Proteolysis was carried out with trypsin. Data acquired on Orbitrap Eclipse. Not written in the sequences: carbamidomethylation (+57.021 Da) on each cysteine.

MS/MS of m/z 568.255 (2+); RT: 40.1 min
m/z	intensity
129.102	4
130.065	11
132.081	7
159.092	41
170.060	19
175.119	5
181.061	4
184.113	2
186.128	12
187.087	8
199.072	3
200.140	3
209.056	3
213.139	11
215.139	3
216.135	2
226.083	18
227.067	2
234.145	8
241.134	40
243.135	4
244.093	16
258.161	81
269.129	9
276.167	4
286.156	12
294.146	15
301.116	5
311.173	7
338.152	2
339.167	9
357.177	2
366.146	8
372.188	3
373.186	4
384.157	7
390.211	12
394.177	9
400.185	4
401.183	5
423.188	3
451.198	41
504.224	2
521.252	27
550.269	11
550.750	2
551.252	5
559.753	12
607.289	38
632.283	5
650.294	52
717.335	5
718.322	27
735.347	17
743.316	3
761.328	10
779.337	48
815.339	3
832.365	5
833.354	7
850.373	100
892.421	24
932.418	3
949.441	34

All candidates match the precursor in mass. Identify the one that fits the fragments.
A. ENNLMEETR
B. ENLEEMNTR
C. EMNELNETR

B

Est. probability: 99%
Labelled peaks: y1 (175.119), b2-H2O (226.083), b2-NH3 (227.067), b2 (244.093), y2 (276.167), b3-H2O (339.167), b3 (357.177), y3-NH3 (373.186), y3 (390.211), y4-NH3 (504.224), y4 (521.252), y5-H2O (632.283), y5 (650.294), y6-H2O (761.328), y6 (779.337), y7 (892.421)
Looks chimeric with: WVDQGVGCSK/2 at m/z 568.26, with y2 (234.145), b2 (286.156), y3 (394.177), b3 (401.183), y4 (451.198), y5 (550.269), y6 (607.289), y7 (735.347), y8 (850.373), y9 (949.441)